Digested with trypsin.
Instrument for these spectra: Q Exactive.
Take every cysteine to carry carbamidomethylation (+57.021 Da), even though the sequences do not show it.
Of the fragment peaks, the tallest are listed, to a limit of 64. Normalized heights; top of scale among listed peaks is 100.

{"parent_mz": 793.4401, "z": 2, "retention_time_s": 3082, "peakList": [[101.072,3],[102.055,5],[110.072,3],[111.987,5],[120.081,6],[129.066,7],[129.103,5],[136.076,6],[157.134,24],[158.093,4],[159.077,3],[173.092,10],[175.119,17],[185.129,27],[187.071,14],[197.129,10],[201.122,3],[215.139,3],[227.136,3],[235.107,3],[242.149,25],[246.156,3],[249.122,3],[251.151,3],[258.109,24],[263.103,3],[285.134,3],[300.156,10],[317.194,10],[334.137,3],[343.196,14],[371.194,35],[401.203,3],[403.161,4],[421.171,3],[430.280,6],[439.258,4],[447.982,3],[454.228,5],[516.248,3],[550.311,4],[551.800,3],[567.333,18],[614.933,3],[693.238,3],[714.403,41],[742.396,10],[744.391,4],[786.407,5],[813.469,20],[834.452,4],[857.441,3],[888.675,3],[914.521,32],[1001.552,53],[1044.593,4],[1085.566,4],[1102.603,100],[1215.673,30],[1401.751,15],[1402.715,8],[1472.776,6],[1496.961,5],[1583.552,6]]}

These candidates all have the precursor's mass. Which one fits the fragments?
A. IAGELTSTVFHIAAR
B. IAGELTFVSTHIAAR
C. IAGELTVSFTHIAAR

Candidate A, IAGELTSTVFHIAAR. A count of matched b and y ions gives 17 for A, 14 for B and 14 for C.

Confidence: 99%
Assignments: 101.072 internal AG-CO; 102.055 imm E; 110.072 imm H; 120.081 imm F; 129.066 internal AG; 157.134 a2; 158.093 y1-NH3; 159.077 internal GE-CO; 175.119 y1; 185.129 b2; 187.071 internal GE; 197.129 internal LT-H2O; 201.122 internal TV; 215.139 internal LT; 242.149 b3; 246.156 y2; 251.151 internal HI; 258.109 internal AGE; 285.134 internal FH; 300.156 internal GEL; 317.194 y3; 343.196 a4; 371.194 b4; 401.203 internal GELT; 430.280 y4; 550.311 y5-NH3; 551.800 y10²⁺; 567.333 y5; 714.403 y6; 813.469 y7; 914.521 y8; 1001.552 y9; 1085.566 y10-NH3; 1102.603 y10; 1215.673 y11; 1401.751 y13; 1472.776 y14